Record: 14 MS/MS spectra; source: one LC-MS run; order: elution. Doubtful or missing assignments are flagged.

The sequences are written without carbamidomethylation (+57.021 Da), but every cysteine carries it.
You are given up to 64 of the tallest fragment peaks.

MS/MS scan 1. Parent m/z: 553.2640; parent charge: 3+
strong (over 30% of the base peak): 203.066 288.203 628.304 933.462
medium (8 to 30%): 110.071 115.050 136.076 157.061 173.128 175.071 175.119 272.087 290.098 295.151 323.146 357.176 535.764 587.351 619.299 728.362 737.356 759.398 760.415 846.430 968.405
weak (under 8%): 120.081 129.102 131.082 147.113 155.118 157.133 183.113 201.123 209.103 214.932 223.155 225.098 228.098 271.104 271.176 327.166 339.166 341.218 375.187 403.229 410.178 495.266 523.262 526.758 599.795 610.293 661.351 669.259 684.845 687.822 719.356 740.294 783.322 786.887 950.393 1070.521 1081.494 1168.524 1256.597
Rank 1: unassigned

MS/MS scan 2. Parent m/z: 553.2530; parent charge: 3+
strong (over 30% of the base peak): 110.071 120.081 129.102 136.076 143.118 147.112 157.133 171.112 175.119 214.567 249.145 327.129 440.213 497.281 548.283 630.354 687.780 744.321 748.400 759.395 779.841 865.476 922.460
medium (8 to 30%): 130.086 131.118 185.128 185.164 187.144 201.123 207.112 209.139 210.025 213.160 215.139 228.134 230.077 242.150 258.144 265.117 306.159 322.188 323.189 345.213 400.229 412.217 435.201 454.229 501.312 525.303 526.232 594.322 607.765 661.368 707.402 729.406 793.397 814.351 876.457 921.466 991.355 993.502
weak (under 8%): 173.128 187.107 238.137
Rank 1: VALCYGQMSEPPGAR, carrying a sodium ion in place of a proton (+21.982 Da) at an undetermined site [90%]
Fragment annotation:
* 497.28 = y5
* 136.08 = immonium Y
* 779.84 = y14^2
* 744.32 = y13^2
* 175.12 = y1
* 171.11 = b2
* 687.78 = y12^2
* 143.12 = a2
* 249.15 = y5^2
* 400.23 = y4
* 607.77 = y11^2
* 526.23 = y10^2

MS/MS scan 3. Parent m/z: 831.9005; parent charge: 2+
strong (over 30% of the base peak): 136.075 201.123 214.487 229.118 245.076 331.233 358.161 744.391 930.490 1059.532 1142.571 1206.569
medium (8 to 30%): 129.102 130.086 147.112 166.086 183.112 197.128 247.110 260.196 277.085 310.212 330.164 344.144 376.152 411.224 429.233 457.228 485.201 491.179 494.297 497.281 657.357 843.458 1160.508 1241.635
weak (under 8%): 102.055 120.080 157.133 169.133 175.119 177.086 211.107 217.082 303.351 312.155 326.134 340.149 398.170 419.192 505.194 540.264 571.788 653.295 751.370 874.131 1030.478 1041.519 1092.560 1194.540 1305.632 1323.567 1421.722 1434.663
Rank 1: not identified

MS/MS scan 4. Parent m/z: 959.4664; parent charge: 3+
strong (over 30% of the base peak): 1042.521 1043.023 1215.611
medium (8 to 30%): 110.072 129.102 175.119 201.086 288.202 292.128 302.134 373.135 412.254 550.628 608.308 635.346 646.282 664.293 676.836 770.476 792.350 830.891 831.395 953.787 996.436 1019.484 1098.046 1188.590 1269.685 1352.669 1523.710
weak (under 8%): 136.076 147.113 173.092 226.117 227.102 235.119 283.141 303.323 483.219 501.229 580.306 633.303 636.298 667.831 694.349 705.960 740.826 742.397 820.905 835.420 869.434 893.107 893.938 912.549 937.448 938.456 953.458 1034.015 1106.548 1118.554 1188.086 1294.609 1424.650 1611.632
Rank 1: AEGENYKPLSFGMVHPVSTHNYELR with an M+1 precursor [99%]
Calculated mass: 2874.3759 Da | Bonds covered: 13 of 24
Fragment annotation:
* 1215.61 = y10
* 1043.02 = y18^2 isotope
* 1042.52 = y18^2
* 110.07 = immonium H
* 792.35 = b7
* 1098.05 = y19-17^2
* 608.31 = y10^2
* 1352.67 = y11
* 1019.48 = y8
* 831.40 = b15^2 isotope
* 676.84 = y11^2
* 288.20 = y2
* 1523.71 = b14
* 201.09 = b2
* 830.89 = b15^2
* 175.12 = y1
* 953.79 = p-17^3 isotope
* 292.13 = int. SFG
* 136.08 = immonium Y
* 937.45 = y16^2
* 235.12 = int. HP
* 1424.65 = b13
* 633.30 = int. PLSFGM
* 580.31 = y4
* 667.83 = y11-18^2
* 1034.02 = y18-17^2
* 173.09 = a2
* 893.94 = y15^2
* 1118.55 = y9
* 694.35 = y5
* 953.46 = p-17^3

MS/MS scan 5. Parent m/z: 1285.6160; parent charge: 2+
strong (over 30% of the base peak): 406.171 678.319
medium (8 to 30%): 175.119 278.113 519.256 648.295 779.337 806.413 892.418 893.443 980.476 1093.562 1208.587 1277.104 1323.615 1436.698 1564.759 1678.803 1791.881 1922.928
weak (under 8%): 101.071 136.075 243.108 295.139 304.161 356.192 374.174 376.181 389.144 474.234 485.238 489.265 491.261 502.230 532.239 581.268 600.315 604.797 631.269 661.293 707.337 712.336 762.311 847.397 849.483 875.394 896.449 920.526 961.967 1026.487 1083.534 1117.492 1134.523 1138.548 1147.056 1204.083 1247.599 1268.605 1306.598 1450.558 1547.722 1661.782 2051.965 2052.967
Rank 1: not identified

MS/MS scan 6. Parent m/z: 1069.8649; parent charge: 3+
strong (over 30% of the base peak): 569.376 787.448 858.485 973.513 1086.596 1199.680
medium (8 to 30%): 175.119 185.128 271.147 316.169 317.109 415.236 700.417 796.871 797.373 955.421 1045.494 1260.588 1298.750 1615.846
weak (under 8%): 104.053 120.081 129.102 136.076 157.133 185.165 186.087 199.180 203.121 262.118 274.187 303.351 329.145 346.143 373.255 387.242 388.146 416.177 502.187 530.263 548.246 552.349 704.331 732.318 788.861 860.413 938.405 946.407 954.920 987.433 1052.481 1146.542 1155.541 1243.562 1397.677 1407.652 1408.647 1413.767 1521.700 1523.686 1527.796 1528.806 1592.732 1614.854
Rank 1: LAMVDSDKGT[Formyl]TNFNASNDVIIDASMPVVVR [35%] / LAMVDSDKGTT[Formyl]NFNASNDVIIDASMPVVVR [35%] / LAMVDSDK[Formyl]GTTNFNASNDVIIDASMPVVVR [15%] / anything else [15%]
Fragment annotation (first sequence):
* 1086.60 = y10
* 973.51 = y9
* 1199.68 = y11
* 858.49 = y8
* 569.38 = y5
* 787.45 = y7
* 185.13 = b2
* 316.17 = b3
* 700.42 = y6
* 175.12 = y1
* 1298.75 = y12
* 1615.85 = y15 isotope
* 955.42 = b18^2
* 317.11 = int. SND
* 415.24 = b4
* 373.26 = y3
* 120.08 = immonium F
* 157.13 = a2
* 274.19 = y2
* 104.05 = immonium M
* 732.32 = b7
* 262.12 = int. NF
* 1413.77 = y13
* 387.24 = a4
* 1408.65 = b13
* 530.26 = b5
* 346.14 = int. MVD
* 329.15 = int. NDV
* 552.35 = y5-17
* 946.41 = b18-18^2
* 186.09 = int. NA
* 1243.56 = b12-18
* 1614.85 = y15
* 704.33 = a7
* 1052.48 = b20-18^2
* 860.41 = b8
* 416.18 = int. SNDV
* 388.15 = int. ASND

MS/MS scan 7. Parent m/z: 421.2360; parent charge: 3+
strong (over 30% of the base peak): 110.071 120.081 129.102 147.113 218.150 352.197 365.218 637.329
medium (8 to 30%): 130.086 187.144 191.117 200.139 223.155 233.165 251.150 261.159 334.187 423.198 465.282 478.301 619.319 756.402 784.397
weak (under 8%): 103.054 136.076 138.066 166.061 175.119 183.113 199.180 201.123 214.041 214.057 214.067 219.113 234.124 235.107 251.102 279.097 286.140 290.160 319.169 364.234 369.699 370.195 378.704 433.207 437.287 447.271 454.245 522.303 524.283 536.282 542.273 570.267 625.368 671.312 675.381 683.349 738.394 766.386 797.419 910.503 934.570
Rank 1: unassigned

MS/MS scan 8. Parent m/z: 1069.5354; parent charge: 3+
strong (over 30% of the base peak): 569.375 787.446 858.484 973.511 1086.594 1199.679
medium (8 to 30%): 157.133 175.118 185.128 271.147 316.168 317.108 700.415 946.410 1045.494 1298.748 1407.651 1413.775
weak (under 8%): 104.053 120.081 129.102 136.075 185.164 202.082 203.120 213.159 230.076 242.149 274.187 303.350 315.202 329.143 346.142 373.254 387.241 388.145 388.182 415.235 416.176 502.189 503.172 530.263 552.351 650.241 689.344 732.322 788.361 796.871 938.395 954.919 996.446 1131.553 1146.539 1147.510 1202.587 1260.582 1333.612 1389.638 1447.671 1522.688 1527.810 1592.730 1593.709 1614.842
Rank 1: LAMVDSDK[Methyl]GQSNFNASNDVIIDASMPVVVR [40%] / LAMVDSD[Methyl]KGQSNFNASNDVIIDASMPVVVR [20%] / anything else [40%]
Fragment annotation (first sequence):
* 1086.59 = y10
* 973.51 = y9
* 1199.68 = y11
* 569.38 = y5
* 858.48 = y8
* 787.45 = y7
* 316.17 = b3
* 700.42 = y6
* 185.13 = b2
* 175.12 = y1
* 1298.75 = y12
* 317.11 = int. SND
* 157.13 = a2
* 946.41 = b18-17^2
* 1413.78 = y13
* 1407.65 = b13
* 416.18 = int. SNDV
* 796.87 = b15^2
* 1260.58 = b12
* 329.14 = int. NDV
* 530.26 = b5
* 732.32 = b7
* 274.19 = y2
* 954.92 = b18^2
* 1614.84 = y15
* 120.08 = immonium F
* 415.24 = b4
* 388.15 = int. ASND
* 387.24 = a4
* 346.14 = int. MVD
* 1389.64 = b13-18
* 373.25 = y3
* 104.05 = immonium M
* 1527.81 = y14
* 230.08 = int. ND
* 213.16 = int. VI
* 788.36 = b15-17^2
* 552.35 = y5-17
* 185.16 = int. VI-28
* 202.08 = int. SN
* 1146.54 = b11
* 1592.73 = b15

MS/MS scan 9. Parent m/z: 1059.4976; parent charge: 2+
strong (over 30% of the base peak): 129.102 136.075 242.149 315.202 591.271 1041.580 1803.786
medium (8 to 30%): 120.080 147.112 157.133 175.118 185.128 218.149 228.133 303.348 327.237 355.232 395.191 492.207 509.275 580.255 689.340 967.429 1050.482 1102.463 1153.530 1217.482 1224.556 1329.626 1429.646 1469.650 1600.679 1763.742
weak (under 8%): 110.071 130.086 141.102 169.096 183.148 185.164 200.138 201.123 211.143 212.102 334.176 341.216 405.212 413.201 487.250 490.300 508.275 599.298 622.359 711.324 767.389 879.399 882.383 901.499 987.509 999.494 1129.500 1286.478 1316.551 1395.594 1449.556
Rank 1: ALGLYMNMADDVLTTGDPAK, carrying a sodium ion in place of a proton (+21.982 Da) at an undetermined site [90%]
Fragment annotation:
* 315.20 = y3
* 1803.79 = b17
* 242.15 = b3
* 129.10 = y1-18
* 136.08 = immonium Y
* 147.11 = y1
* 1469.65 = y14
* 967.43 = y18^2
* 327.24 = a4
* 355.23 = b4
* 1224.56 = y12
* 1217.48 = b11
* 1600.68 = y15
* 1102.46 = b10
* 185.13 = b2
* 1763.74 = y16
* 1050.48 = p-18^2
* 1153.53 = y11
* 157.13 = a2
* 1429.65 = b13
* 218.15 = y2
* 689.34 = y7
* 169.10 = int. PA
* 201.12 = y2-17
* 130.09 = y1-17
* 999.49 = y10-17
* 200.14 = y2-18
* 901.50 = y9
* 487.25 = y5
* 141.10 = int. PA-28
* 882.38 = y16^2
* 1316.55 = b12
* 334.18 = int. GLY
* 413.20 = y4-17

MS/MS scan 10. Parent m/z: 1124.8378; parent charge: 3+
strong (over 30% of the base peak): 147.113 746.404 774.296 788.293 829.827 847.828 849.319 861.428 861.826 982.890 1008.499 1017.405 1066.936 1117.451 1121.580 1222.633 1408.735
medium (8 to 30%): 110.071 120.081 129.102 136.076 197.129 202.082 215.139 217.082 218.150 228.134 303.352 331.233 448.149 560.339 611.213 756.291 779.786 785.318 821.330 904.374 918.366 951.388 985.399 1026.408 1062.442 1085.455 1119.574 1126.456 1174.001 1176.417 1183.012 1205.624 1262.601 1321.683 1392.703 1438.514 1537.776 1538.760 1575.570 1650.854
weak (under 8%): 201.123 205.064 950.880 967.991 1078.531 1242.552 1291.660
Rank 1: M[Oxidation]GNEYTHPDDFDHFIESVTLFN[Deamidated]GETQLAK [99%]
Calculated mass: 3371.4929 Da | Bonds covered: 20 of 28
Fragment annotation:
* 788.29 = b13^2
* 1008.50 = y9
* 1222.63 = y11
* 861.43 = y8
* 861.83 = b14^2
* 746.40 = y7
* 1117.45 = b19-18^2
* 1066.94 = b18-18^2
* 1017.41 = b17-18^2
* 849.32 = b7
* 982.89 = b16^2
* 1121.58 = y10
* 1408.74 = y13
* 147.11 = y1
* 110.07 = immonium H
* 918.37 = b15^2
* 1026.41 = b17^2
* 785.32 = b7-64
* 136.08 = immonium Y
* 1174.00 = b20-18^2
* 129.10 = y1-18
* 1321.68 = y12
* 1537.78 = y14
* 1262.60 = y22^2
* 120.08 = immonium F
* 1438.51 = b12
* 218.15 = y2
* 1183.01 = b20^2
* 560.34 = y5
* 1126.46 = b19^2
* 331.23 = y3
* 448.15 = b4
* 1650.85 = y15
* 217.08 = int. ES
* 1176.42 = b10
* 779.79 = b13-17^2
* 215.14 = int. TL
* 1575.57 = b13
* 197.13 = int. TL-18
* 611.21 = b5
* 967.99 = y17^2
* 201.12 = y2-17
* 205.06 = b2

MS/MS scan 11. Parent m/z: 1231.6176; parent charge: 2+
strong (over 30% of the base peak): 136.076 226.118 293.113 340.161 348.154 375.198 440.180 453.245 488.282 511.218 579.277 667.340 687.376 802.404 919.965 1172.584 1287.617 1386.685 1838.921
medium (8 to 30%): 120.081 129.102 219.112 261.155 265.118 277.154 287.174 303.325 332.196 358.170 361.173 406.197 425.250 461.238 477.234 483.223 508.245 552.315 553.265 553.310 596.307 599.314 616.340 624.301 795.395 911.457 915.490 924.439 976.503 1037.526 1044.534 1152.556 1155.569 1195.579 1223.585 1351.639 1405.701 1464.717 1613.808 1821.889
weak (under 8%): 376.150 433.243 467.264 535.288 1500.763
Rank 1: unassigned

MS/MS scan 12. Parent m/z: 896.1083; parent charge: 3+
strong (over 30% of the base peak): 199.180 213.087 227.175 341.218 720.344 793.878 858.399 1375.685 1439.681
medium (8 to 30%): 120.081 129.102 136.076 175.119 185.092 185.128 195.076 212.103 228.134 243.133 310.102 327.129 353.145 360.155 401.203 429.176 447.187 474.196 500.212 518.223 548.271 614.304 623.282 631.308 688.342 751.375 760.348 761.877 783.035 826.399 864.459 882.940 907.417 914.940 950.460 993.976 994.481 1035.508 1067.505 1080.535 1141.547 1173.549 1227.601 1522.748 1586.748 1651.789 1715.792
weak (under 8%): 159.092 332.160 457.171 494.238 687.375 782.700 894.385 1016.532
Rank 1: LLNPDFSAIEFPDFSEE[Methyl]K[Methyl]TMATR [75%] / anything else [25%]
Fragment annotation:
* 199.18 = a2
* 227.18 = b2
* 1439.68 = y12
* 720.34 = y12^2
* 213.09 = int. PD
* 793.88 = y13^2
* 341.22 = b3
* 858.40 = y14^2
* 518.22 = int. PDFSA
* 120.08 = immonium F
* 360.16 = int. PDF
* 1173.55 = y20^2
* 914.94 = y15^2
* 994.48 = y17^2 isotope
* 950.46 = y16^2
* 993.98 = y17^2
* 783.04 = y20^3 isotope
* 631.31 = int. PDFSAI
* 1586.75 = y13
* 212.10 = int. NP
* 614.30 = y10^2
* 1227.60 = y10
* 1715.79 = y14
* 175.12 = y1
* 228.13 = int. LN
* 1067.51 = y18^2
* 447.19 = int. PDFS
* 1080.54 = y9
* 243.13 = int. IE
* 474.20 = int. NPDF
* 401.20 = int. SAIE
* 864.46 = y7
* 327.13 = int. NPD
* 185.13 = int. AI
* 185.09 = int. PD-28
* 782.70 = y20^3

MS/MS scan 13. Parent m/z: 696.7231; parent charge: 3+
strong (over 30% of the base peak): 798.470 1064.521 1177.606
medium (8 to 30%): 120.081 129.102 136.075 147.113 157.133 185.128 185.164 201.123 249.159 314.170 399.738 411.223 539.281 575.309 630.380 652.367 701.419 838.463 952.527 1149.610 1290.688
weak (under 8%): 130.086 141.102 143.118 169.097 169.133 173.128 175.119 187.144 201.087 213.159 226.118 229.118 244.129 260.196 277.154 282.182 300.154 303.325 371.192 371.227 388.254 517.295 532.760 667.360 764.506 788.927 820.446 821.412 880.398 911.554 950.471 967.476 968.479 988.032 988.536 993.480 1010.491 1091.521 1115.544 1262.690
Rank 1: IAEVVTVTDNLIPALEQLK + a sodium ion in place of a proton (+21.982 Da) (site open) [90%]
Fragment annotation:
* 798.47 = y7
* 1177.61 = b11
* 1064.52 = b10
* 399.74 = y7^2
* 157.13 = a2
* 1149.61 = a11
* 185.13 = b2
* 129.10 = y1-18
* 630.38 = y5
* 539.28 = int. PALEQ
* 314.17 = b3
* 701.42 = y6
* 147.11 = y1
* 652.37 = int. PALEQL
* 838.46 = y15^2
* 1290.69 = b12
* 952.53 = y17^2
* 201.12 = int. VT
* 411.22 = int. PALE
* 169.10 = int. PA
* 517.30 = y4
* 1262.69 = a12
* 388.25 = y3
* 282.18 = int. IPA
* 260.20 = y2
* 173.13 = int. VT-28
* 130.09 = y1-17
* 371.23 = y3-17
* 988.54 = y18^2 isotope
* 950.47 = b9
* 229.12 = int. EV
* 788.93 = y14^2
* 141.10 = int. PA-28
* 300.15 = int. AEV
* 371.19 = int. LEQ
* 201.09 = int. AE
* 988.03 = y18^2
* 911.55 = y8

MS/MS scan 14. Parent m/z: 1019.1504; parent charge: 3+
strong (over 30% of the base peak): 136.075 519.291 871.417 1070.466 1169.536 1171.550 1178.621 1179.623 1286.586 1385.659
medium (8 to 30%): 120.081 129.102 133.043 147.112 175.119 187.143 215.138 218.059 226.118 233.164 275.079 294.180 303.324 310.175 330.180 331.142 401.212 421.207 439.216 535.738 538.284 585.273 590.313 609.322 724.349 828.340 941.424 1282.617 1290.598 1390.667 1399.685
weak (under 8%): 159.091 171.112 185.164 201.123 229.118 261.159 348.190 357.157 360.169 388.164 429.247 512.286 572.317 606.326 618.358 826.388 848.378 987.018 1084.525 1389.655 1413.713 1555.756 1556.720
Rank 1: VCSHTGWLEVLGCGIVDSNVFDAVEYK with an M+1 precursor [99%]
Calculated mass: 3053.4263 Da | Bonds covered: 17 of 26
Fragment annotation:
* 1385.66 = y12
* 136.08 = immonium Y
* 1286.59 = y11
* 1169.54 = b10
* 871.42 = y7
* 1070.47 = b9
* 1171.55 = y10
* 120.08 = immonium F
* 535.74 = b9^2
* 147.11 = y1
* 129.10 = y1-18
* 828.34 = b7
* 609.32 = y5
* 310.18 = y2
* 275.08 = int. GCG
* 1282.62 = b11
* 941.42 = b8
* 439.22 = y3
* 585.27 = b10^2
* 421.21 = y3-18
* 218.06 = int. GC
* 724.35 = y6
* 538.28 = y4
* 133.04 = immonium C(cam)
* 331.14 = int. LGC
* 201.12 = int. EV-28
* 1389.66 = y25-17^2
* 388.16 = int. LGCG
* 171.11 = int. LG
* 159.09 = immonium W
* 229.12 = int. EV
* 826.39 = b15-18^2
* 1084.53 = y9
* 1555.76 = y14

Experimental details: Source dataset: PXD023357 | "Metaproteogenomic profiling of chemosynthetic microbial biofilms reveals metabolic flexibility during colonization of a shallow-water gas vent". Cleaved with trypsin.